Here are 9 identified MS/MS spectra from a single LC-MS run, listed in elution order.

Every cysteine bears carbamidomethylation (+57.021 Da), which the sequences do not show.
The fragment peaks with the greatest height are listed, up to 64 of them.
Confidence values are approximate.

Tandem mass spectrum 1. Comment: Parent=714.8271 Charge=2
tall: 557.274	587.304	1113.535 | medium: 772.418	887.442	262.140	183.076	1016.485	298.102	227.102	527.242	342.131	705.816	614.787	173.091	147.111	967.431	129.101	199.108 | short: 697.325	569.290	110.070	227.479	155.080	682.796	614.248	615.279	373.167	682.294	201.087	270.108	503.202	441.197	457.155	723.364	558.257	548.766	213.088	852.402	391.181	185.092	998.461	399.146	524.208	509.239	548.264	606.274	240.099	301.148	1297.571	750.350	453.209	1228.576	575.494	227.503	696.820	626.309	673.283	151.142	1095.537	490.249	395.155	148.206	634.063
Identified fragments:
y1+	147.11
y2+	262.14
y3+	391.18
y4+	490.25
y5+	587.30
y7+	772.42
y8+	887.44
y9+	1016.49
y10+	1113.54
y10++	557.27
y11+	1228.58
y11++	614.79
b2+	201.09
y1-H2O+	129.10
y3-H2O+	373.17
y5-H2O+	569.29
y9-H2O+	998.46
y10-H2O+	1095.54
y10-H2O++	548.26
y10-NH3++	548.77
y11-NH3++	606.27
b2-H2O+	183.08
b3-H2O+	298.10
b4-H2O+	395.16
a2+	173.09
precursor-H2O++	705.82
internal DP-CO	185.09
internal PE-CO	199.11
internal DP	213.09
internal PE	227.10
internal DGK	301.15
internal DPE	342.13
internal PVED	441.20
internal DPED	457.16
internal PEDGK	527.24
Peptide candidates:
  EADPEDGKPVEDK: confident, 99%

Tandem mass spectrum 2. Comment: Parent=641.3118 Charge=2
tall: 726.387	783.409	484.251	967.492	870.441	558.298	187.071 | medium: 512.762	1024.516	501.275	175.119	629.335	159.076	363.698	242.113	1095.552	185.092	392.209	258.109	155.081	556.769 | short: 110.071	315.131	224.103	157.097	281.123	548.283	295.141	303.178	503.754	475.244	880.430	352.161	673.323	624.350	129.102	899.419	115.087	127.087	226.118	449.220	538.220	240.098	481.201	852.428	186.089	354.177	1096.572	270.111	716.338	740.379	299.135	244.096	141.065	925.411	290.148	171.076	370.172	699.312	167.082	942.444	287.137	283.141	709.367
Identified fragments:
y1+	175.12
y3+	303.18
y5+	501.28
y6+	558.30
y7+	629.34
y8+	726.39
y8++	363.70
y9+	783.41
y9++	392.21
y10+	870.44
y11+	967.49
y11++	484.25
y12+	1024.52
y12++	512.76
y13+	1095.55
y13++	548.28
b2+	187.07
b3+	258.11
b4+	315.13
y8-NH3+	709.37
y10-H2O+	852.43
y11-H2O++	475.24
y12-H2O++	503.75
b3-H2O+	240.10
b6-H2O+	481.20
b7-H2O+	538.22
a2+	159.08
a4+	287.14
internal GP-CO	127.09
internal GP	155.08
internal PS-CO	157.10
internal PS-H2O	167.08
internal PS	185.09
internal GPS-H2O	224.10
internal AGP	226.12
internal GPS	242.11
internal GPAG	283.14
internal GPSG	299.14
Peptide candidates:
  GEAGPSGPAGPTGAR: confident, 99%

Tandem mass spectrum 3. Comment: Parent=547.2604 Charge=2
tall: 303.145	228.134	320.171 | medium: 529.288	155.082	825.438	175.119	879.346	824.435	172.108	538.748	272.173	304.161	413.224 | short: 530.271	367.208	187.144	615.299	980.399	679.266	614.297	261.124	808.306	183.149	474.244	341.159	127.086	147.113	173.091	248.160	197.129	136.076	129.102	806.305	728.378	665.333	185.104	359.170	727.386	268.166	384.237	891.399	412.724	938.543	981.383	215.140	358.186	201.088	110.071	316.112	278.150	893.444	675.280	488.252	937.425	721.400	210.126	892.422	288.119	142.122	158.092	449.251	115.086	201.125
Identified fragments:
y1+	175.12
y7+	937.43
b5+	675.28
b6+	806.31
y1-NH3+	158.09
precursor-NH3++	538.75
Peptide candidates:
  REEEMMIR: probable, 90%

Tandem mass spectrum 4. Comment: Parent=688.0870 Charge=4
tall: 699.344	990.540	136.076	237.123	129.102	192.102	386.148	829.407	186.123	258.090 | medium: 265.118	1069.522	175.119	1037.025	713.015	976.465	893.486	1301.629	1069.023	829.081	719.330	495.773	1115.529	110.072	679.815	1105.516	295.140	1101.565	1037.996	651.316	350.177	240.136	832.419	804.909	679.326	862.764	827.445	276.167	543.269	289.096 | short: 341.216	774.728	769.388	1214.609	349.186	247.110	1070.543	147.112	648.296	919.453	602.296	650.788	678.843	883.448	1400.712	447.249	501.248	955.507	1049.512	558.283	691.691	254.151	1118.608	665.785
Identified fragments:
y1+	175.12
y4+	602.30
y5+	699.34
y5++	350.18
y6+	827.45
y7+	955.51
y8+	1115.53
y9+	1214.61
y10+	1301.63
y10++	651.32
y11+	1400.71
y12++	769.39
y13++	804.91
y18++	1069.02
y18+++	713.02
y20+++	774.73
y21+++	829.08
y22+++	862.76
b2+	265.12
y18-CH4SO++	1037.03
b2-H2O+	247.11
a2+	237.12
internal GK	186.12
internal CQ	289.10
internal YGK	349.19
internal KPM[Oxidation]Q	501.25
imm H	110.07
imm Y	136.08
y18++ iso1	1069.52
Peptide candidates:
  YTYGKPM[Oxidation]QGVAHVSVCQKPYTYR: confident, 99%

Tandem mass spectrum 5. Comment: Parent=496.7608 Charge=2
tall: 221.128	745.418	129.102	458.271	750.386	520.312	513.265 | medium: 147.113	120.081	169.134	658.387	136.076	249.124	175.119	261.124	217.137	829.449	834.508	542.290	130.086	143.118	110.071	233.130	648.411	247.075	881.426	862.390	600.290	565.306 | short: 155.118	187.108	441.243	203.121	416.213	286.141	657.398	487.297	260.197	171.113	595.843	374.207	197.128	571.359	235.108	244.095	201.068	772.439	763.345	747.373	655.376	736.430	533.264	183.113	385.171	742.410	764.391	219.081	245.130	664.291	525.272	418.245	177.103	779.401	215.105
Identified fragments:
y1+	175.12
y4+	487.30
y6+	657.40
y7+	772.44
y8+	829.45
b7+	747.37
imm Y	136.08
Peptide candidates:
  YGDGIQLAR: probable, 90%

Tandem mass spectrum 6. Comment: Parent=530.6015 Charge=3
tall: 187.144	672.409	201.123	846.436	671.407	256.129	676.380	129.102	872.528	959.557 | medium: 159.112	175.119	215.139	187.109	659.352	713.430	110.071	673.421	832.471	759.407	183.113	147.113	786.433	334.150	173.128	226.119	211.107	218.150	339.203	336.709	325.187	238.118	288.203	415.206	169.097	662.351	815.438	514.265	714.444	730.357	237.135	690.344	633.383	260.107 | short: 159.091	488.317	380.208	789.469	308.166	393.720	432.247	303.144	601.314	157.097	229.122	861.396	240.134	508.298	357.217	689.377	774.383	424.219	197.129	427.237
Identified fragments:
y1+	147.11
y5+	601.31
y6+	730.36
y7+	861.40
b2+	237.14
y1-H2O+	129.10
imm H	110.07
Peptide candidates:
  VHAPPINMESVHMK: probable, 90%
Another precursor seems to contribute: TISPMVVDAK [z=2] - b2+ 215.14, y2+ 218.15, y4+ 432.25, y6+ 662.35, y7+ 759.41, y8+ 846.44

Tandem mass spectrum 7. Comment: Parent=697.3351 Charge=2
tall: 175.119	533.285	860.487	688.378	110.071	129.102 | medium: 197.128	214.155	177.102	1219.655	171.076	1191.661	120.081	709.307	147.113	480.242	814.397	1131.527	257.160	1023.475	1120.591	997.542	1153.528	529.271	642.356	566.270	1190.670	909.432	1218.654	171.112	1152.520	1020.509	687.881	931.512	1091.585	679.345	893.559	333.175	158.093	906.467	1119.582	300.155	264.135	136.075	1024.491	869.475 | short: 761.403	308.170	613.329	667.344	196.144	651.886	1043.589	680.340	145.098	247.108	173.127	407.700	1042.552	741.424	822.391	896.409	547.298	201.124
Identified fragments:
y1+	147.11
y3+	333.18
y4+	480.24
y6+	709.31
y7+	822.39
y8+	909.43
y9+	1023.48
y10+	1152.52
y1-H2O+	129.10
b6-H2O+	667.34
b8-H2O+	896.41
a2+	214.16
imm F	120.08
y10+ iso1	1153.53
Peptide candidates:
  QLENSLNDFGEK: confident, 99%

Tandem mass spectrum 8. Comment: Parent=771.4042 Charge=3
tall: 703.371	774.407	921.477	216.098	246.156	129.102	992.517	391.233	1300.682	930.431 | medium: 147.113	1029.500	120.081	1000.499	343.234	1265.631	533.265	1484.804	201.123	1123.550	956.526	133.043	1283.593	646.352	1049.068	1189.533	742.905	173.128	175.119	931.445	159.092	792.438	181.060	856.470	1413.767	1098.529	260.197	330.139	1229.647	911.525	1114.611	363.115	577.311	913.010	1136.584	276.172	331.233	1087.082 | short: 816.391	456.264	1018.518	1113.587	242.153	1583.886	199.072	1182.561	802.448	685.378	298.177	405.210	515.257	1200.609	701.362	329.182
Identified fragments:
y1+	147.11
y2+	260.20
y3+	331.23
y10+	1114.61
y11+	1229.65
y12+	1300.68
y13+	1413.77
y14+	1484.80
y14++	742.91
y15++	792.44
y16++	856.47
y17++	913.01
y18++	956.53
y20++	1049.07
b2+	216.10
b3+	330.14
y1-H2O+	129.10
b2-NH3+	199.07
internal SLQ	329.18
Peptide candidates:
  SQNASLQVAIADAEQRGELALK: probable, 90%
Another precursor seems to contribute: KICALDDNVCMAFAGLTADAR [z=3] - y1+ 175.12, y2+ 246.16, y5+ 533.27, y6+ 646.35, b6+ 701.36, y7+ 703.37, y8+ 774.41, b7+ 816.39, y9+ 921.48, b8+ 930.43, y10+ 992.52, b9+ 1029.50, y11+ 1123.55, b10+ 1189.53, y12+ 1283.59

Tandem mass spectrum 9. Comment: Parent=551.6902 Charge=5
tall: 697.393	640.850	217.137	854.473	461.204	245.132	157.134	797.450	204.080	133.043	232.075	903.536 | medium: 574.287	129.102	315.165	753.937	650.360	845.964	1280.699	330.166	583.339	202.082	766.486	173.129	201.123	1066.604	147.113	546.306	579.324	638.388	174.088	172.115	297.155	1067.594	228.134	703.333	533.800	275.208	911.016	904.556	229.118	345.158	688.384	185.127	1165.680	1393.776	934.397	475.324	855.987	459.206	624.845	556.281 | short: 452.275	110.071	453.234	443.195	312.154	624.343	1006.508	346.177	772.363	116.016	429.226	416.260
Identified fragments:
y1+	147.11
y2+	275.21
y4+	475.32
y5+	638.39
y6+	766.49
y7+	903.54
y7++	452.28
y8+	1066.60
y8++	533.80
y9+	1165.68
y9++	583.34
y10+	1280.70
y10++	640.85
y11+	1393.78
y11++	697.39
y12++	753.94
y13++	797.45
y14++	854.47
y15++	911.02
b2+	245.13
b3+	346.18
b4+	461.20
b5+	574.29
b6+	703.33
b8+	934.40
y1-H2O+	129.10
y11-H2O++	688.38
y14-NH3++	845.96
b4-H2O+	443.20
b5-H2O+	556.28
a2+	217.14
internal AI-CO	157.13
internal SL-CO	173.13
internal NS-CO	174.09
internal AI	185.13
internal SL	201.12
internal NS	202.08
internal CA-CO	204.08
internal IN	228.13
internal DL	229.12
internal CA	232.08
internal INS-H2O	297.16
internal LTD-H2O	312.15
internal INS	315.17
internal LTD	330.17
internal CAI	345.16
internal YHK	429.23
internal TDLE	459.21
imm H	110.07
imm C(cam)	133.04
Peptide candidates:
  MLTDLECAINSLIDVYHKYSLKK: confident, 99%

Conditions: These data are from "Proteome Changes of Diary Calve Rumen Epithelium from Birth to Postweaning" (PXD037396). In terms of species, the sample is from Bos taurus. The sample: strain: Holstein; material: rumen epithelium. Enzyme used for proteolysis: trypsin. Acquisition: HCD on Q Exactive HF.